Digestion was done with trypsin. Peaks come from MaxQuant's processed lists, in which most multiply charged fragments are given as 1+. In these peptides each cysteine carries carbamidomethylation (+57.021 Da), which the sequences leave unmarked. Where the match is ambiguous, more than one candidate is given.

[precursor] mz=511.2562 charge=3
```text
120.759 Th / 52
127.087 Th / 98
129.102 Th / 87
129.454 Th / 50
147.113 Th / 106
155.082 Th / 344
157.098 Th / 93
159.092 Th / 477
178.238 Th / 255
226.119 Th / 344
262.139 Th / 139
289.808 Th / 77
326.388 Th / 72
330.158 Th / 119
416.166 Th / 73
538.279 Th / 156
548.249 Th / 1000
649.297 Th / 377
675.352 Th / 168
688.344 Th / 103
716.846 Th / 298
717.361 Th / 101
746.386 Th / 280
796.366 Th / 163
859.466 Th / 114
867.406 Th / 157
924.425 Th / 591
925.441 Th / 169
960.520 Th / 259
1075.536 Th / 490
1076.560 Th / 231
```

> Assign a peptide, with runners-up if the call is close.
{"VGGGWDTLAHYLDK": "99%"}

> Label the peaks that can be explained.
y9	1075.536
immonium W	159.092
y13^2	716.846
y6	746.386
y8	960.520
y5	675.352
y4	538.279
y2	262.139
y7	859.466
y1	147.113
y12^2	688.344
b2	157.098
a2	129.102

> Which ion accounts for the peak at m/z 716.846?
Identity of m/z 716.846: y13^2 - the last 13 residues (GGGWDTLAHYLDK), charge 2+.